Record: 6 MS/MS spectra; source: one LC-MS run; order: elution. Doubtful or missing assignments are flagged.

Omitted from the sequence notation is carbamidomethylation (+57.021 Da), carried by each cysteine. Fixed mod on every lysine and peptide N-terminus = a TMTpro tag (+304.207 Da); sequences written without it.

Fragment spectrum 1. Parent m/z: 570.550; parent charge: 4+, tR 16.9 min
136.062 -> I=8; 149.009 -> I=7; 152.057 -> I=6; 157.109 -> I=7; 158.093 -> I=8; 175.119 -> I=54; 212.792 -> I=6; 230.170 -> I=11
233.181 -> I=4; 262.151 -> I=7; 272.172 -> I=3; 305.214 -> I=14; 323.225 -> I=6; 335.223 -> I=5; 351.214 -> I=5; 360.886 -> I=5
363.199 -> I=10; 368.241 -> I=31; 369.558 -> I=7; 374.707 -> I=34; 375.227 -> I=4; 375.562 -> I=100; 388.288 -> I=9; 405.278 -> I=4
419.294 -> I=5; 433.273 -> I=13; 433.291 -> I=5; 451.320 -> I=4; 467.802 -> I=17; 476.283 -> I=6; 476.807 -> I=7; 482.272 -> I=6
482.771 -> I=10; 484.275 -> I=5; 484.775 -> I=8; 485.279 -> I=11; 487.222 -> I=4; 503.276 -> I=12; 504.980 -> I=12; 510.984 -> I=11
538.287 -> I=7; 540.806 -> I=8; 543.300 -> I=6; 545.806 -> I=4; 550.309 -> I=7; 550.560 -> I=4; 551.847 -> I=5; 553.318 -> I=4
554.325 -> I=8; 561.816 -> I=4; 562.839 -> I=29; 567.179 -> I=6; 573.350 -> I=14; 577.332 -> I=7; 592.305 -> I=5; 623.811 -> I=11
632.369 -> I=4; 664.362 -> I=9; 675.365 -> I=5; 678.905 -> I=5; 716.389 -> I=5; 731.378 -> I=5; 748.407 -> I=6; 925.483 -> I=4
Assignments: y1 +R = 175.119, y6 = 748.407, y6²⁺ = 374.707, y11²⁺ = 623.811, b1 +Q = 433.273, b2²⁺ +K = 433.291, y1-H2O = 157.109, y1-NH3 = 158.093, y4-NH3 = 543.300, y6-NH3 = 731.378, b3-H3PO4²⁺ = 467.802, b5-H3PO4²⁺ = 551.847, a1 = 405.278, precursor-H3PO4⁴⁺ = 545.806, whole tag = 305.214
Peptide call: QKS[Phospho]PAQSDSTTQRR via the M+1 peak [0.90]

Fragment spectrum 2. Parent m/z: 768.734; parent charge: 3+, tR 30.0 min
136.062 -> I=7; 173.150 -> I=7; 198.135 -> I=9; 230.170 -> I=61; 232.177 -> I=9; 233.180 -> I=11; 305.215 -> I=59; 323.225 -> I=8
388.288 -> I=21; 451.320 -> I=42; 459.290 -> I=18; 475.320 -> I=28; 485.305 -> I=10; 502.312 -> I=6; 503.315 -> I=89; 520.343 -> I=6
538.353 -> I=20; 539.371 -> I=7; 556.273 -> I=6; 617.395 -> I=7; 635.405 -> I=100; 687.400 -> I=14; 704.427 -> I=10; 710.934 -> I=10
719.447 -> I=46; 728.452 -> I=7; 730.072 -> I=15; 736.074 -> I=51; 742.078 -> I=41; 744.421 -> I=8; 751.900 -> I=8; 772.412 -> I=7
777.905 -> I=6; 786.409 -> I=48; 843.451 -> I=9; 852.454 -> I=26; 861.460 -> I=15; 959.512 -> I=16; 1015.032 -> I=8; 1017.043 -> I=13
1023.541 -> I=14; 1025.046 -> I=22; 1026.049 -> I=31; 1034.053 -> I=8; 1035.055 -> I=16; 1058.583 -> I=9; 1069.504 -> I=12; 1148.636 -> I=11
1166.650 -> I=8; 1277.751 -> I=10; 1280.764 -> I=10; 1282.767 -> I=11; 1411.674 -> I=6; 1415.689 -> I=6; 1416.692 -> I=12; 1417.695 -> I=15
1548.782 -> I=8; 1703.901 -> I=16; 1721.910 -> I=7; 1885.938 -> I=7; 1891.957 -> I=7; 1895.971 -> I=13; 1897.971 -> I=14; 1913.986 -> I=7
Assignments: y1 +K = 451.320, y2 +S = 538.353, y3 +P = 635.405, b2 +PT = 503.315, b4 +PS = 687.400, b5 +G = 744.421, b7 +TN = 959.512, b8 +V = 1058.583, b13²⁺ = 751.900, y2-H2O = 520.343, y3-H2O = 617.395, y4-H3PO4 = 704.427, y9-H3PO4 = 1148.636, y15-H3PO4 = 1703.901, y15-H3PO4²⁺ = 852.454, b2-H2O = 485.305, b14-H3PO4²⁺ = 786.409, a2 = 475.320, precursor-H3PO4³⁺ = 736.074, int(PSGTNV) = 556.273, whole tag = 305.215
Peptide call: PTPSGTNVGSSGRS[Phospho]PSK [0.99]

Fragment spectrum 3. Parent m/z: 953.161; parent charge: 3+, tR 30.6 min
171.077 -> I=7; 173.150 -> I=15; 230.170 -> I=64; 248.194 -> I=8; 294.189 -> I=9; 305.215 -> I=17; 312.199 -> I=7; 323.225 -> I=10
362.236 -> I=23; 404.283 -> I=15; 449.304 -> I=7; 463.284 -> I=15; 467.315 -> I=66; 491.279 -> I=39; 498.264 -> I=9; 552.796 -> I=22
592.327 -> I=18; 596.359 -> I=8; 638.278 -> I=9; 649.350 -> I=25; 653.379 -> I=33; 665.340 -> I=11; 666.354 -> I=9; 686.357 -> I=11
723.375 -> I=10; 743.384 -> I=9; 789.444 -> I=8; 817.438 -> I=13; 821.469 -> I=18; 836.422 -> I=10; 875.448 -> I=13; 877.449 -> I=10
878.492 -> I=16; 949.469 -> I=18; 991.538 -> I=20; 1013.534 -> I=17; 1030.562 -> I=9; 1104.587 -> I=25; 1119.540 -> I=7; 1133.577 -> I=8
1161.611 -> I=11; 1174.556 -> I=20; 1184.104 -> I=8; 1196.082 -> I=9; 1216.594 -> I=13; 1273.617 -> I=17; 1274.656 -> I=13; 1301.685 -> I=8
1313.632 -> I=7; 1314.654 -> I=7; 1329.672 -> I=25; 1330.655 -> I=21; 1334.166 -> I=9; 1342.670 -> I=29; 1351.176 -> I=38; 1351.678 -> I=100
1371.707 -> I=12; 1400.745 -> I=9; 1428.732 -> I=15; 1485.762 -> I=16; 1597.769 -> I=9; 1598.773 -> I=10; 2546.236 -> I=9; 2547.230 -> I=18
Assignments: y11 = 1274.656, y12 +P = 1371.707, y12²⁺ = 686.357, y21²⁺ = 1119.540, b12 = 1485.762, b12²⁺ = 743.384, precursor²⁺ = 1428.732, whole tag = 305.215
Peptide call: NLSSASHGPRSSPAEFSSSQHLLR via the M+1 peak [0.40]

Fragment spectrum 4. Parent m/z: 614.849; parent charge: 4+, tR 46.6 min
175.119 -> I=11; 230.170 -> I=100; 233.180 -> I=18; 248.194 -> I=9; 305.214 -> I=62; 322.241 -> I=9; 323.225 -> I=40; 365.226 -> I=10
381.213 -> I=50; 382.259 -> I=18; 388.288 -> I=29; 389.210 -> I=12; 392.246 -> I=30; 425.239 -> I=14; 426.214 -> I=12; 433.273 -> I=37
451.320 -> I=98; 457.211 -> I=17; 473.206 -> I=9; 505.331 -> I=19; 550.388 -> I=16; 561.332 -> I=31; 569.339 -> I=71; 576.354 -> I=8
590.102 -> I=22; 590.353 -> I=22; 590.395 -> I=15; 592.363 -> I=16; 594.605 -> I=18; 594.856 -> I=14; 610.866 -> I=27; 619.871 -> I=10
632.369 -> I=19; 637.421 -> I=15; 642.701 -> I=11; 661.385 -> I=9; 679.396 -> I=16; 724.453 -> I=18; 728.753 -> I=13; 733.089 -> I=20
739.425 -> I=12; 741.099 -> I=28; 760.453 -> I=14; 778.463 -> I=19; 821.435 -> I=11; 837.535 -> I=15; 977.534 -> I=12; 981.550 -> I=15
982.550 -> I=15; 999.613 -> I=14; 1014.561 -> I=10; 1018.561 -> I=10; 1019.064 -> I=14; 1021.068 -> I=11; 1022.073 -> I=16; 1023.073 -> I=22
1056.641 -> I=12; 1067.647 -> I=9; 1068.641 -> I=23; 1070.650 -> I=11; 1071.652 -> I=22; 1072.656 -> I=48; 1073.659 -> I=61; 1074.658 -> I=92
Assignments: y1 +K = 451.320, y4²⁺ +GVR = 382.259, y7²⁺ +PYN = 569.339, b1 +Q = 433.273, b2 +Q = 561.332, b3 +A = 632.369, b5²⁺ +SK = 576.354, y2-NH3 = 590.395, b6-H3PO4²⁺ = 610.866, precursor-H3PO4⁴⁺ = 590.102, whole tag = 305.214, precursor-H3PO4⁴⁺ 13C = 590.353
Peptide call: QQASKS[Phospho]PYNGVRK via the M+1 peak [0.75]; or QQASKSPY[Phospho]NGVRK via the M+1 peak [0.05]

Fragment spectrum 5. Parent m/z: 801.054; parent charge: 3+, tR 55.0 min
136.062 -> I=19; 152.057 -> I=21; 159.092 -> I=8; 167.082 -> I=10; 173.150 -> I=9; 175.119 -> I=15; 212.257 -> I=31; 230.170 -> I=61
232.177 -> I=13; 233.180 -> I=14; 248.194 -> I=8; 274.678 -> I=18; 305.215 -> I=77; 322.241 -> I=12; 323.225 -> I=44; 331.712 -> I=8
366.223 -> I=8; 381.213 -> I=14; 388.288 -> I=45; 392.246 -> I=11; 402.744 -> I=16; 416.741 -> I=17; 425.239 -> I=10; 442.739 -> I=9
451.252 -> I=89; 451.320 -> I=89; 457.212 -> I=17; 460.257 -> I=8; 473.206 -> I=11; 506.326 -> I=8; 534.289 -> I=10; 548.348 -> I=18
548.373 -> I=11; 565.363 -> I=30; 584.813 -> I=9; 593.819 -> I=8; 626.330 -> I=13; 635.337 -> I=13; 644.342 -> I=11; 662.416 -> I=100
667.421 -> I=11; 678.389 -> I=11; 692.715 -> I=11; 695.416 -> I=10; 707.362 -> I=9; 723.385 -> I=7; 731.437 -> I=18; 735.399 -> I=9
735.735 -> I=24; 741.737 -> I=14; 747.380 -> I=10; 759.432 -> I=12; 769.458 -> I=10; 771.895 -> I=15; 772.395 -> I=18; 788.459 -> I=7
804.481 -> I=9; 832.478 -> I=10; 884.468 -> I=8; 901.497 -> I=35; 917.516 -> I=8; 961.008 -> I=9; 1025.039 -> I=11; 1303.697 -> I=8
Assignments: y1 +K = 451.320, y2 +N = 565.363, y3 +P = 662.416, y3²⁺ = 331.712, b1 +S = 392.246, b2 +R = 548.348, b2²⁺ = 274.678, b3 +F = 695.416, b4 +H = 832.478, b4²⁺ = 416.741, y4-H3PO4 = 731.437, y4-H3PO4²⁺ = 366.223, y5-H3PO4 = 917.516, y9-H3PO4 = 1303.697, b3-NH3 = 678.389, b5-H3PO4 = 901.497, b5-H3PO4²⁺ = 451.252, b8-H3PO4²⁺ = 593.819, b9-H3PO4²⁺ = 644.342, a3 = 667.421, a4 = 804.481, immonium W = 159.092, whole tag = 305.215
Peptide call: SRFHS[Phospho]PSTTWS[Phospho]PNK via the M+1 peak [0.85]

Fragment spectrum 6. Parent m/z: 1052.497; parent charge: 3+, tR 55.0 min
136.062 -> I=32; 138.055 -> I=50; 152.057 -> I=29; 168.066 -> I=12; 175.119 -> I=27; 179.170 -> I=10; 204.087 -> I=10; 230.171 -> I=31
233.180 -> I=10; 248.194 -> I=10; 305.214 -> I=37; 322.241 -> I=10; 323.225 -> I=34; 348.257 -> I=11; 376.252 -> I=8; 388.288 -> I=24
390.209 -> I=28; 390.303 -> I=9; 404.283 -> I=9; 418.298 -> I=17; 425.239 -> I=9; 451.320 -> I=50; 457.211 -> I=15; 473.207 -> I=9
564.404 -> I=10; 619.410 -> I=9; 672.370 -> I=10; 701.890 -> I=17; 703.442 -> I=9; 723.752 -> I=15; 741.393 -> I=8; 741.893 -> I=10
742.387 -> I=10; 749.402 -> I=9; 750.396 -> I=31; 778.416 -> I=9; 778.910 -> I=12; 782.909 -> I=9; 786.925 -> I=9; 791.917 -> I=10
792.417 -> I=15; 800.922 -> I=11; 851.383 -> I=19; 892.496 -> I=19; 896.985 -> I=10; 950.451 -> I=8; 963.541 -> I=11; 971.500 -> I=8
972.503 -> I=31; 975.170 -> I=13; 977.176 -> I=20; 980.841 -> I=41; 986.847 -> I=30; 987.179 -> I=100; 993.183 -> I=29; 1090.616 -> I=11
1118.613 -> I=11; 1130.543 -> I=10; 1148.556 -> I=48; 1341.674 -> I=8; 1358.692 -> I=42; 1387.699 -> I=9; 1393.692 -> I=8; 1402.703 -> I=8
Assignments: y1 +R = 175.119, y3 +NT = 390.209, y8 = 851.383, y9 +V = 950.451, y11 +PT = 1148.556, y13 +PL = 1358.692, b1 +L = 418.298, b3 +RE = 703.442, b7 = 1118.613, y11-H2O = 1130.543, y13-NH3 = 1341.674, b9-H3PO4²⁺ = 672.370, a1 = 390.303, a7 = 1090.616, whole tag = 305.214
Peptide call: LREQGTES[Phospho]RSST[Phospho]PLPTVSSSAENTR via the M+1 peak [0.45]; or LREQGTES[Phospho]RSS[Phospho]TPLPTVSSSAENTR via the M+1 peak [0.10]; or LREQGTES[Phospho]RS[Phospho]STPLPTVSSSAENTR via the M+1 peak [0.10]; or LREQGTESRSS[Phospho]T[Phospho]PLPTVSSSAENTR via the M+1 peak [0.05]

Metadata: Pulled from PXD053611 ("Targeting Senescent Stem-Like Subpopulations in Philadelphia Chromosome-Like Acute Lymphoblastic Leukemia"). Sampled organism(s): Mus musculus. Sample conditions: run type: fraction series; material: leukemia cells from xenograft; health: CRLF2-rearranged Ph-like B-cell acute lymphoblastic leukemia; treatment: ruxolitinib in vivo; extract: TiO2 phosphopeptide enrichment; mixed channels: ruxolitinib 0, 3, 7, 28, 56 days in two xenograft models; fraction: 19. Peptides were produced with trypsin as the protease. Peptides were fragmented with HCD and the spectra were recorded on Q Exactive HF.